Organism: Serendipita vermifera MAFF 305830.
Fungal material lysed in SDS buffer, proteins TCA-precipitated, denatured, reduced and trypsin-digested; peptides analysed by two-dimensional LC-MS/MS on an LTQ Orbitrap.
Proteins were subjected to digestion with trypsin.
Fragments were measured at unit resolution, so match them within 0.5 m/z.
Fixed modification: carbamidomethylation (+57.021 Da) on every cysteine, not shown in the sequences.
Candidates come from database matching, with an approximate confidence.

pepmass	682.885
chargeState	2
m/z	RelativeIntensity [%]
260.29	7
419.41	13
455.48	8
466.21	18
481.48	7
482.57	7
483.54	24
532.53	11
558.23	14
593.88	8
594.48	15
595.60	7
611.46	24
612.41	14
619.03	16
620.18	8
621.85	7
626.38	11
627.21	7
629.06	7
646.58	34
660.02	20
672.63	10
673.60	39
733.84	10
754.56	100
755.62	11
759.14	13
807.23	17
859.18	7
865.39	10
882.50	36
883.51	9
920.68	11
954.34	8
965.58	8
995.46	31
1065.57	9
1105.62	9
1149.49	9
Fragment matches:
y5 558.23
y7 +PV 754.56
y8 +Q 882.50
y9 +I 995.46
y11^2+ +LQ 619.03
b5 483.54
b6 +Q 611.46
b9 +PVL 920.68
b11 +DN 1149.49
y8-NH3 865.39
y10-H2O 1105.62
b5-NH3 466.21
b6-NH3 594.48
a5 455.48
precursor-H2O^2+ 673.60
b6-NH3 M+1 595.60
y7 M+1 755.62
y8 M+1 883.51
Likeliest peptide: GALQIQPVLDNS(-h2o)K
P(correct): 50%
Not ruled out: GALQIQPVLD(-h2o)NSK, probability 35%
The site of the modification is ambiguous.